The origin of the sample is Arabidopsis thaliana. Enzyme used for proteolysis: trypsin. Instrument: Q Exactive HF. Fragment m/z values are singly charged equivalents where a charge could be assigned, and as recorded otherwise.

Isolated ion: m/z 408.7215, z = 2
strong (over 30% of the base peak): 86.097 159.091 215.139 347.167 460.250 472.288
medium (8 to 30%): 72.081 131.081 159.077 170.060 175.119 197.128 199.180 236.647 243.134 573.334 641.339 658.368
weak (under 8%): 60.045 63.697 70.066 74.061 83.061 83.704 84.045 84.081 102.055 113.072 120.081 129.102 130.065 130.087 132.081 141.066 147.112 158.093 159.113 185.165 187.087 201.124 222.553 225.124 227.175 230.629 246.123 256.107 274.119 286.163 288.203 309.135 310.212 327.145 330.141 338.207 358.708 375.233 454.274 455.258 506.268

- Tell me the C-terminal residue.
  Arginine (R).

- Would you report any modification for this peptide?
  Nope.

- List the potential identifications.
  ASWPSIR
Reliability: 99%

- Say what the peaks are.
  472.288 -> y4 | 159.091 -> Imm-W | 86.097 -> Imm-L/I | 641.339 -> y5-NH3 | 658.368 -> y5 | 175.119 -> y1 | 236.647 -> y4^2 | 159.077 -> b2 | 131.081 -> a2 | 274.119 -> internal SW | 327.145 -> b3-H2O | 70.066 -> Imm-P | 246.123 -> internal SW-CO | 375.233 -> y3 | 256.107 -> internal SW-H2O | 455.258 -> y4-NH3 | 454.274 -> y4-H2O | 158.093 -> y1-NH3 | 60.045 -> Imm-S | 288.203 -> y2 | 141.066 -> b2-H2O | 201.124 -> internal SI

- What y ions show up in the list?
  y1, y2, y3, y4 and y5.

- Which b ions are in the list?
  b2.

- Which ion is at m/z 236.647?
  m/z: 236.647 | Ion: y4^2 | Description: the last 4 residues (PSIR), charge 2+

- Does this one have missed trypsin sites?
  No missed sites.